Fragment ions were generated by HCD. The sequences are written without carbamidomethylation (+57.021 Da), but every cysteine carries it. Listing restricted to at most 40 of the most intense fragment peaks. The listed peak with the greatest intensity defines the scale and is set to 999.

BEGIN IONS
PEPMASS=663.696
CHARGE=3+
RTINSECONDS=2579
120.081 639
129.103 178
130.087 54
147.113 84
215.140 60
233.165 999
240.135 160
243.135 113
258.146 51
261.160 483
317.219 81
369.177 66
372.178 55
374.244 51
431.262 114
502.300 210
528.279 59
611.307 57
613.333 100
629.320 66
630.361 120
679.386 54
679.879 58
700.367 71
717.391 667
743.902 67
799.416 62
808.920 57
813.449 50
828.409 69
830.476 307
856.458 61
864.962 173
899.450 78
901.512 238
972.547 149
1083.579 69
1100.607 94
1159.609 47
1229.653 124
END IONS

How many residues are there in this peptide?
18 residues.

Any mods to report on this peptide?
No, there is none to report.

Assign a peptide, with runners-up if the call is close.
LFLEEKEQAALSQANGIK (0.99)

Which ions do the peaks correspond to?
y1+ at 147.113, y3+ at 317.219, y4+ at 431.262, y5+ at 502.300, y6+ at 630.361, y7+ at 717.391, y8+ at 830.476, y9+ at 901.512, y10+ at 972.547, y11+ at 1100.607, y12+ at 1229.653, y14++ at 743.902, y16++ at 864.962, b2+ at 261.160, b3+ at 374.244, b10+ at 1159.609, y1-H2O+ at 129.103, y1-NH3+ at 130.087, y6-NH3+ at 613.333, y7-NH3+ at 700.367, y8-NH3+ at 813.449, y11-NH3+ at 1083.579, y15-H2O++ at 799.416, a2+ at 233.165, internal LE-CO at 215.140, internal EK-H2O at 240.135, internal LE at 243.135, internal EK at 258.146, internal LEE at 372.178, imm. F at 120.081